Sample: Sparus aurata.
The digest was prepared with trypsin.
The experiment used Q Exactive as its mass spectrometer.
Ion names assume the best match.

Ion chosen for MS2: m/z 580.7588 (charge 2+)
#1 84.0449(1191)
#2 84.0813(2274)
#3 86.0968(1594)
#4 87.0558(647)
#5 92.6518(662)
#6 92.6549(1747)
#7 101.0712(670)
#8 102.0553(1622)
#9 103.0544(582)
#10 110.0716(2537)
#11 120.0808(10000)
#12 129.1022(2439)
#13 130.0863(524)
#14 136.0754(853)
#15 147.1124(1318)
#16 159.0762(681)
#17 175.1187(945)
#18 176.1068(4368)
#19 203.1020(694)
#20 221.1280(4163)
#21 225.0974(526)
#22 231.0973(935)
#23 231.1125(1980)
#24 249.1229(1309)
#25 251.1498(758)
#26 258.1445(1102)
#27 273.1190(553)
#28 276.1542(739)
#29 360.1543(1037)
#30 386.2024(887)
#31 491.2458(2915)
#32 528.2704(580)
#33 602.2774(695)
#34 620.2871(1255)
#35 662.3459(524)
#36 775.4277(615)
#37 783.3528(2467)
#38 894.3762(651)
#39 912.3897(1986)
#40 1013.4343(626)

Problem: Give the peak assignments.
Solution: [(147.1124, "y1"), (276.1542, "y2"), (491.2458, "y4"), (620.2871, "y5"), (783.3528, "y6"), (912.3897, "y7"), (1013.4343, "y8"), (249.1229, "b2"), (129.1022, "y1-H2O"), (130.0863, "y1-NH3"), (258.1445, "y2-H2O"), (386.2024, "y3-H2O"), (602.2774, "y5-H2O"), (894.3762, "y7-H2O"), (231.1125, "b2-H2O"), (360.1543, "b3-H2O"), (221.1280, "a2"), (203.1020, "int TE-CO"), (231.0973, "int TE"), (84.0449, "imm E-H2O"), (84.0813, "imm K-NH3"), (101.0712, "imm Q"), (102.0553, "imm E"), (120.0808, "imm F"), (136.0754, "imm Y")]

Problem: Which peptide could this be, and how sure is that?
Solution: FTEYESQEK
Certainty: secure, 99%
Other possibilities: none close

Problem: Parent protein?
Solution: TAR DNA-binding protein 43 (TARDBP, A0A671WC67), residues 162 to 170.

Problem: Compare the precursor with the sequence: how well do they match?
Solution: m/z (calc) = 580.7589; error = -0.2 ppm.

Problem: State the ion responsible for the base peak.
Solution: m/z: 120.0808 | Ion: imm F | Description: the immonium ion of phenylalanine